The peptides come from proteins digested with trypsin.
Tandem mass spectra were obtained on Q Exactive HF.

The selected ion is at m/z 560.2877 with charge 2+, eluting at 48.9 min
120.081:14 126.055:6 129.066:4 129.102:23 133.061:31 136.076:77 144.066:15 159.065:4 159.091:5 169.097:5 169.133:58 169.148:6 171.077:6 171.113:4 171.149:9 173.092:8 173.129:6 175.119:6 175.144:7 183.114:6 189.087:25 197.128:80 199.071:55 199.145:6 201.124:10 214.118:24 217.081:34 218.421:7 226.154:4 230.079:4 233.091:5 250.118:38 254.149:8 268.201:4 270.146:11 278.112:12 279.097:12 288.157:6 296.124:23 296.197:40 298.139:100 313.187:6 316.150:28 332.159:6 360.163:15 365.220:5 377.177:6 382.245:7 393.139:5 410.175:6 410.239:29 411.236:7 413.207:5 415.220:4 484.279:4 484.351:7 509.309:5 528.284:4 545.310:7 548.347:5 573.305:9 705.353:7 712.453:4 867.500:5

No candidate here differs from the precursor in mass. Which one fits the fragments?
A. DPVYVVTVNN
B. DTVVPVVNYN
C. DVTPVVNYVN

Option B, DTVVPVVNYN. Matched ions (b and y): 1 for A, 7 for B and 3 for C.

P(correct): 0.99
Ion assignments:
y1	133.061
Imm-Y	136.076
int. VP-CO	169.133
int. VV-CO	171.149
int. TV-CO	173.129
int. TV-H2O	183.114
a2	189.087
int. VP	197.128
b2-H2O	199.071
int. VV	199.145
int. TV	201.124
int. VN	214.118
b2	217.081
y2-H2O	278.112
y2-NH3	279.097
a3	288.157
y2	296.124
int. VVP	296.197
b3-H2O	298.139
int. VVN	313.187
b3	316.150
y3-NH3	393.139
y3	410.175
int. PVVN	410.239
b4	415.220
int. PVVNY	573.305
y6	705.353